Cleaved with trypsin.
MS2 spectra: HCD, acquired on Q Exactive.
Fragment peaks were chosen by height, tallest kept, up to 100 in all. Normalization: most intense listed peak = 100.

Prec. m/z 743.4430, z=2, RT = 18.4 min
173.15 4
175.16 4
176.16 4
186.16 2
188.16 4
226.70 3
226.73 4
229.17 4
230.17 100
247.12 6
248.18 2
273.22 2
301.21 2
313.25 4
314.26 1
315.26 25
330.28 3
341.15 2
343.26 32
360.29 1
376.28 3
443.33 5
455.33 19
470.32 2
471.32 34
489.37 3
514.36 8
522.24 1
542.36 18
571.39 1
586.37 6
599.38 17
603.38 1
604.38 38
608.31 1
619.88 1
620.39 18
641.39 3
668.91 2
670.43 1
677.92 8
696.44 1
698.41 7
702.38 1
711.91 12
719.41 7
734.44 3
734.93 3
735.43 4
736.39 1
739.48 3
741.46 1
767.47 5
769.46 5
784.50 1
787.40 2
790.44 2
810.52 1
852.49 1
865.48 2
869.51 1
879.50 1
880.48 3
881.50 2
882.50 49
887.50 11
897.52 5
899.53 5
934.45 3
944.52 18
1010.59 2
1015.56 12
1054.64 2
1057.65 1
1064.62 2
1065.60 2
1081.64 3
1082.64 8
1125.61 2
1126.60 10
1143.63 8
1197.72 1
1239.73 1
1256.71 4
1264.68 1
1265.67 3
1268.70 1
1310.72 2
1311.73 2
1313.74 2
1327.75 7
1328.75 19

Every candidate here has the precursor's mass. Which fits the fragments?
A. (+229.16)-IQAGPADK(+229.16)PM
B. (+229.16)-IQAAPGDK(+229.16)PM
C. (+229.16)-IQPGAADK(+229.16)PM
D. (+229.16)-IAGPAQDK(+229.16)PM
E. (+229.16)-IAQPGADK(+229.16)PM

A
Matched b and y fragment ions: 16 for A, 14 for B, 14 for C, 12 for D and 14 for E.

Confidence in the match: confident, 99%
Fragment annotation:
ion	m/z
y(2)	247.12
y(3)	604.38
y(4)	719.41
y(6)	887.50
y(7)	944.52
y(8)	1015.56
y(9)	1143.63
b(1)	343.26
b(2)	471.32
b(3)	542.36
b(4)	599.38
b(5)	696.44
b(6)	767.47
b(7)	882.50
b(8)++	620.39
b(9)++	668.91
y(3)-H2O	586.37
y(4)-NH3	702.38
y(9)-H2O	1125.61
y(9)-NH3	1126.60
b(7)-NH3	865.48
a(1)	315.26
a(2)	443.33
a(3)	514.36
a(4)	571.39
a(6)	739.48
precursor-H2O++	734.44
precursor-NH3++	734.93
internal GPAD	341.15
internal K(+229.16)P	455.33
internal PADK(+229.16)	641.39
whole tag	230.17
precursor-NH3++ isotope	735.43